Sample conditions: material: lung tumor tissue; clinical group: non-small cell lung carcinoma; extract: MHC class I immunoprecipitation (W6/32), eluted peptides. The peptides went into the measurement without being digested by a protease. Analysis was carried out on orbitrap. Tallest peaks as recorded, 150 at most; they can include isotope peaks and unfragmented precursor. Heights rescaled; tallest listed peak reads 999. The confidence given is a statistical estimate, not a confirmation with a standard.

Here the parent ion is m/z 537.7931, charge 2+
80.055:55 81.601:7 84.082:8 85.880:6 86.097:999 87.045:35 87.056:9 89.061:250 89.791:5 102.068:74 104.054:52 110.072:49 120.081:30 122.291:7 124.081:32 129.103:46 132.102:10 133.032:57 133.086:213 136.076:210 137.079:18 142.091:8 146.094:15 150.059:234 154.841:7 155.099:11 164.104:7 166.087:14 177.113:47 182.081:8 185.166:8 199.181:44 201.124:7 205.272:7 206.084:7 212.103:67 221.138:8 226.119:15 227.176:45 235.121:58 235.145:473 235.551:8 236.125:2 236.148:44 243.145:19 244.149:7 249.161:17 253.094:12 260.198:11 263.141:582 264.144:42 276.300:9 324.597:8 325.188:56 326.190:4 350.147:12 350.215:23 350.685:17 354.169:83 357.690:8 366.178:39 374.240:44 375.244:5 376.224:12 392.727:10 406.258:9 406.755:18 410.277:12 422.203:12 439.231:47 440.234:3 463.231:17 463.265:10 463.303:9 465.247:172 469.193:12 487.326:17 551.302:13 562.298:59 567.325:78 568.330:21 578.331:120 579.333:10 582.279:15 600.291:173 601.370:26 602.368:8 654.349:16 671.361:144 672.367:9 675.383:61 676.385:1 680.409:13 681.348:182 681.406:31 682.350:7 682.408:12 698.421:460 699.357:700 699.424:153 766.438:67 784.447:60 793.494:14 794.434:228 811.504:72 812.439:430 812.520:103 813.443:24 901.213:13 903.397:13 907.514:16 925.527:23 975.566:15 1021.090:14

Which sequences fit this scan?
HPHDLVILM - 98%

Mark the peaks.
imm. L/I (86.097), imm. M (104.054), imm. H (110.072), y1 (150.059), internal IL-CO (199.181), internal IL (227.176), b2 (235.121), b2 13C (236.125), internal HD (253.094), y2 (263.141), y2 13C (264.144), internal PHD (350.147), b3-H2O (354.169), internal HDL (366.178), y3 (376.224), internal PHDL (463.231), b8++ (463.265), internal HDLV (465.247), b4-H2O (469.193), internal PHDLV (562.298), b5-H2O (582.279), b5 (600.291), a6 (671.361), a6 13C (672.367), internal PHDLVI (675.383), internal PHDLVI 13C (676.385), b6-H2O (681.348), b6-H2O 13C (682.350), b6 (699.357), a7 (784.447), b7-H2O (794.434), b7 (812.439), b7 13C (813.443), b8-H2O (907.514), b8 (925.527)
Likely also present: VYLPNINKI (2+, m/z 537.32): y1 (132.102), y2 (260.198), y3 (374.240), y4 (487.326), y5 (601.370), y6 (698.421), y7 (811.504)